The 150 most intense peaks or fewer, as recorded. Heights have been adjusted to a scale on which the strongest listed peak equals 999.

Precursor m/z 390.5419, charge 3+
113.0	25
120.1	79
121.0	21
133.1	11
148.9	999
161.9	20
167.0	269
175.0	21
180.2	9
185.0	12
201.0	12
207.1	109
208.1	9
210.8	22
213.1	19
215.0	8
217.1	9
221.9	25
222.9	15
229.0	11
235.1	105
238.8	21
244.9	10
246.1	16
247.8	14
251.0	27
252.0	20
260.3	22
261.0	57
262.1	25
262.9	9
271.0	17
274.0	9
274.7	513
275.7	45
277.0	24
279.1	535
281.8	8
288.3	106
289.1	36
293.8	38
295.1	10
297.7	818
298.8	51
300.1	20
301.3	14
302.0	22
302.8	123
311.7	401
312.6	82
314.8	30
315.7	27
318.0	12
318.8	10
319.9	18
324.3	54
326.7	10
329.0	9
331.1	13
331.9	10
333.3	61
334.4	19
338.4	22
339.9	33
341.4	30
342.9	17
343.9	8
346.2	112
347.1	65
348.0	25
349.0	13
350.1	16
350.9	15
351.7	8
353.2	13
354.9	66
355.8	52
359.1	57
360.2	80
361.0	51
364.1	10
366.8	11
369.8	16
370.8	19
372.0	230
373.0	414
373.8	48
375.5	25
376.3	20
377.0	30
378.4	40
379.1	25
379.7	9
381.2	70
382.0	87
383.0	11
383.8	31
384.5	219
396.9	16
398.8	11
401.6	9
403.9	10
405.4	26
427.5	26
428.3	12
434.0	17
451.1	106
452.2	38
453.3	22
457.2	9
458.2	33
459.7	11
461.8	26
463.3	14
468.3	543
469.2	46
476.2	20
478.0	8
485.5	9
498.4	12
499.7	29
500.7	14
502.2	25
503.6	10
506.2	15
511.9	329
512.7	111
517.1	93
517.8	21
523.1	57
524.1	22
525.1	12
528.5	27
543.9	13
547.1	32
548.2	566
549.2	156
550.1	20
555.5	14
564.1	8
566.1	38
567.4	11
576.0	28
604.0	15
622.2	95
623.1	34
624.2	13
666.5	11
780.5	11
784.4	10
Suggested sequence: FSC(+57.02)KVPYLR - 0.99
Molecular formula: C54H84N14O13S
Theoretical neutral mass: 1168.6063 Da
Share of listed intensity explained: 36%
Bonds covered: 7 of 8
Stretches of unproven order: C3-K4
Ions assigned: 175.0 y(1), 207.1 a(2), 235.1 b(2), 274.7 y(4) 2+, 288.3 y(2), 302.8 b(5)-H2O 2+, 311.7 b(5) 2+, 360.2 b(6) 2+, 384.5 precursor-H2O 3+, 451.1 y(3), 452.2 y(3) M+1, 468.3 y(7) 2+, 511.9 y(8) 2+, 523.1 b(4), 524.1 b(4) M+1, 548.2 y(4), 549.2 y(4) M+1, 622.2 b(5), 623.1 b(5) M+1

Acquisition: This one is from Pieris rapae rapae. The proteins were cleaved with trypsin. MS instrument: Orbitrap Fusion Lumos | fragmentation: CID. Fragments were measured at unit resolution, so match them within 0.5 m/z.